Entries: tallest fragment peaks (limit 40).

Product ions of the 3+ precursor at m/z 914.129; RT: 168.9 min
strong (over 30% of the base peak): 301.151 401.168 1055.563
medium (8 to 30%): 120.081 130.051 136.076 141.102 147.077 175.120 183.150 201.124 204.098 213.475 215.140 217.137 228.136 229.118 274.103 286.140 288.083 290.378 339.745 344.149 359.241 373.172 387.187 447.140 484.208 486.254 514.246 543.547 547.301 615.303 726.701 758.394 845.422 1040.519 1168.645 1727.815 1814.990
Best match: IGDDITDGLIDDSELLPLSHFDALR
Confidence: 0.90
Also possible: n/a
Molecular formula: C120H190N30O43 | Share of listed intensity explained: 61% | Backbone bonds with an ion: 10 of 24 | Source protein: AMP nucleosidase (amn, B4ETV0) | Location: 153-177 | Organism: Proteus mirabilis | Neutral mass: 2739.365 Da
Matched peaks:
175.120 y1
359.241 y3
758.394 y6
845.422 y7
1055.563 y9
1168.645 y10
286.140 b3
401.168 b4
514.246 b5
615.303 b6
373.172 a4
486.254 a5
201.124 LS internal
215.140 IT internal
229.118 DI internal
274.103 TDG internal
288.083 GDD internal
387.187 ITDG internal
120.081 immonium F

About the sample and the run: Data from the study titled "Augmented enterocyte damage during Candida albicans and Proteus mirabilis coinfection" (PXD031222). The study's record names Candida albicans and Proteus mirabilis HI4320. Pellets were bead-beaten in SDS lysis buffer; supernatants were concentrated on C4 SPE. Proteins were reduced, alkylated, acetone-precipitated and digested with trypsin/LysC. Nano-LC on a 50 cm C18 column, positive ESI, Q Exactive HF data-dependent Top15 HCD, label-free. Digestion of the proteins employed trypsin. Data acquired on Q Exactive HF.